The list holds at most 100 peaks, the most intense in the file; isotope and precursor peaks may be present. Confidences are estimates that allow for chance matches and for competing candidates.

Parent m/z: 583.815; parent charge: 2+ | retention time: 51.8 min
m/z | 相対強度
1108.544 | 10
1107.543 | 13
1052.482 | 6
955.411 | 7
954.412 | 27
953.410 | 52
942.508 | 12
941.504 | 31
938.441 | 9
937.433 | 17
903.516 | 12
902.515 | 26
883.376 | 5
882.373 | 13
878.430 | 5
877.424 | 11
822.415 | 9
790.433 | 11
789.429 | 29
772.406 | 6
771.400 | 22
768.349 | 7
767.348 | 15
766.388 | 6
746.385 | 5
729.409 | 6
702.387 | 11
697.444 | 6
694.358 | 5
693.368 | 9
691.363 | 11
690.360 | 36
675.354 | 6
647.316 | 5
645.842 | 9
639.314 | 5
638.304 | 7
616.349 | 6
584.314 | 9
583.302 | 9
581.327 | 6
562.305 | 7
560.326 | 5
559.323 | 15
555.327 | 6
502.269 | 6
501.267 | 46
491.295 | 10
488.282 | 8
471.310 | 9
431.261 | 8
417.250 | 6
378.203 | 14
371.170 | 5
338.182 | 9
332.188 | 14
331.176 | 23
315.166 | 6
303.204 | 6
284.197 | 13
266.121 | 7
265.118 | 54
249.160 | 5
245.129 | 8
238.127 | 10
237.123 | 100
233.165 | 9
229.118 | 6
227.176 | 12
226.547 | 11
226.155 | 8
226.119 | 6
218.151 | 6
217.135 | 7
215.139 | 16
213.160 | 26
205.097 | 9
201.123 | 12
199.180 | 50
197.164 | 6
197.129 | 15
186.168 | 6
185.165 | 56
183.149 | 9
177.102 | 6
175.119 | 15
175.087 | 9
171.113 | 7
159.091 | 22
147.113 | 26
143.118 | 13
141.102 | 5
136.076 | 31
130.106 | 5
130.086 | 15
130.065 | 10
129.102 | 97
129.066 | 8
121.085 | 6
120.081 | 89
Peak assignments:
147.113	y(1)+
303.204	y(3)+
417.250	y(4)+
488.282	y(5)+
559.323	y(6)+
690.360	y(7)+
789.429	y(8)+
902.515	y(9)+
265.118	b(2)+
378.203	b(3)+
129.102	y(1)-H2O+
130.086	y(1)-NH3+
237.123	a(2)+
136.076	Y immonium
130.106	y(1)-H2O+ isotope
238.127	a(2)+ isotope
266.121	b(2)+ isotope
560.326	y(6)+ isotope
691.363	y(7)+ isotope
790.433	y(8)+ isotope
903.516	y(9)+ isotope
Best match: TYLVMAANGVK, confident, 99%
Formula: C52H87N13O15S | Intensity explained: 34% | Protein: Transposase (Ferpe_1844, H9UEF2) | Order not fixed by the main ion series: T1-Y2, G9-V10

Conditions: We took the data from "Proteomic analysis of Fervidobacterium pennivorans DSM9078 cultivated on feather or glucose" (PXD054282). The sample is from Fervidobacterium pennivorans DSM 9078. Sample conditions: strain: DSM 9078; genome: CP003260. Proteins were digested with trypsin. The data come from Orbitrap Exploris 480.